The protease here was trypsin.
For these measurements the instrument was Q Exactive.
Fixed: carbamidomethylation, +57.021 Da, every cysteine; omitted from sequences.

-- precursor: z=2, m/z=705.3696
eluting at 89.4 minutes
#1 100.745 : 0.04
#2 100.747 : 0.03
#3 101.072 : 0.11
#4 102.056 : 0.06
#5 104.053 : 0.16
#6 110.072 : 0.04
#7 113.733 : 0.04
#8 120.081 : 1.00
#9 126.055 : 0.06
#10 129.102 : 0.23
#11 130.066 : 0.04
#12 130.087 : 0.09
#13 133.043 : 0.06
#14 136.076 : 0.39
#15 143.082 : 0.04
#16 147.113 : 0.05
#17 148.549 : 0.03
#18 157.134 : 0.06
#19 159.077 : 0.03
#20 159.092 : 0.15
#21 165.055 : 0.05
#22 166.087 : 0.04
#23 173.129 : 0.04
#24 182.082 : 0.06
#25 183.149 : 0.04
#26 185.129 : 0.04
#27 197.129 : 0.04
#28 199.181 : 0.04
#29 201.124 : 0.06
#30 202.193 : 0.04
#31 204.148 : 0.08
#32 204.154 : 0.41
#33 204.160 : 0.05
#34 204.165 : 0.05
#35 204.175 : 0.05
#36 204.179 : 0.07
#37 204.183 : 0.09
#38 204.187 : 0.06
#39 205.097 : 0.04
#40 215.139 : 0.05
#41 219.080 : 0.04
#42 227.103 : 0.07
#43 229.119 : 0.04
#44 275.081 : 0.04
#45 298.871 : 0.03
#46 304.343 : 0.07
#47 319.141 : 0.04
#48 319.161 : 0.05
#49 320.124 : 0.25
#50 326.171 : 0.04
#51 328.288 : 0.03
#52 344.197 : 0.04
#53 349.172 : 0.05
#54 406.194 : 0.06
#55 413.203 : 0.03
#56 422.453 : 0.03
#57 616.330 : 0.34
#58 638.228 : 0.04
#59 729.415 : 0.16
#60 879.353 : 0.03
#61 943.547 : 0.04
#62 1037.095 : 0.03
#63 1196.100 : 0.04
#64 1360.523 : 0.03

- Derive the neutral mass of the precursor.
  1408.725 Da, i.e. (m/z − 1.00728) × 2.

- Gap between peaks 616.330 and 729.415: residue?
  The spacing of 113.085 matches leucine or isoleucine (L/I), whose residue mass is 113.084.

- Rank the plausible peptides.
  FGDFTILPLSDGK, very high

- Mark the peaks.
  120.081 immonium F | 616.330 y6 | 320.124 b3 | 129.102 y1-H2O | 729.415 y7 | 130.087 y1-NH3 | 406.194 y4 | 319.161 y3 | 147.113 y1 | 943.547 y9 | 205.097 b2 | 413.203 internal PLSD

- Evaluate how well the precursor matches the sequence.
  The calculated value is m/z 705.3692, and the resulting error is +0.6 ppm.